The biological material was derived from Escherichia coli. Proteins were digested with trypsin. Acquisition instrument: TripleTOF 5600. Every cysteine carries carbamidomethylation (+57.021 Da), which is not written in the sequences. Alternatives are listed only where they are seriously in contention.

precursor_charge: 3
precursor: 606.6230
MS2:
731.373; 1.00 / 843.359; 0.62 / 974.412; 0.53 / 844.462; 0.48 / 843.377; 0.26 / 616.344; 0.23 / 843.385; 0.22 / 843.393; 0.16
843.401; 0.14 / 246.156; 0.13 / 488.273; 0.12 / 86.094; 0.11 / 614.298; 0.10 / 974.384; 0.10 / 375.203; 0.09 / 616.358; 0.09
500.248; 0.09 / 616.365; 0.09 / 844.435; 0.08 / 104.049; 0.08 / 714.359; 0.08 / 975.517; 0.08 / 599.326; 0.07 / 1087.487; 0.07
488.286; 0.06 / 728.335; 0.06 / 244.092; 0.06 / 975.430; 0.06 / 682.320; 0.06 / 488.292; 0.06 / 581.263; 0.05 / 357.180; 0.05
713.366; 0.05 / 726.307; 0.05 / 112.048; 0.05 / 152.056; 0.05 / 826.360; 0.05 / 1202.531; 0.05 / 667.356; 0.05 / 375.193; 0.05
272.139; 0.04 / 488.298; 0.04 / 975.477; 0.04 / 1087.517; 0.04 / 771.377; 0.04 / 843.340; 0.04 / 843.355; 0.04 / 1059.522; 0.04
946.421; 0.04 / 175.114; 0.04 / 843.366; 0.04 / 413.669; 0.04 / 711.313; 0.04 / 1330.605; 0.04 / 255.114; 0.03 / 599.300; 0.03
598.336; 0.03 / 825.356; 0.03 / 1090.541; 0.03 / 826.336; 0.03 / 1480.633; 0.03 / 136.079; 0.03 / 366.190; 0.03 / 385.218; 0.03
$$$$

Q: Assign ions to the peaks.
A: 246.16: y2 +AR, 375.20: y3 +E, 488.29: y4 +L, 616.34: y5 +Q, 731.37: y6 +D, 366.19: y6^2, 844.46: y7 +I, 975.48: y8 +M, 1090.54: y9 +D, 272.14: b2 +DR, 385.22: b3 +L, 500.25: b4 +D, 614.30: b5 +N, 728.34: b6 +N, 843.36: b7 +D, 974.41: b8 +M, 1087.49: b9 +I, 1202.53: b10 +D, 598.34: y5-H2O, 599.33: y5-NH3, 713.37: y6-H2O, 714.36: y6-NH3, 357.18: y6-H2O^2, 843.40: y14-NH3^2, 255.11: b2-NH3, 711.31: b6-NH3, 825.36: b7-H2O, 826.34: b7-NH3, 413.67: b7-NH3^2, 244.09: int. DQ, 86.09: imm(L/I)

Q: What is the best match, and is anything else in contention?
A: DRLDNNDMIDQLEAR, 0.99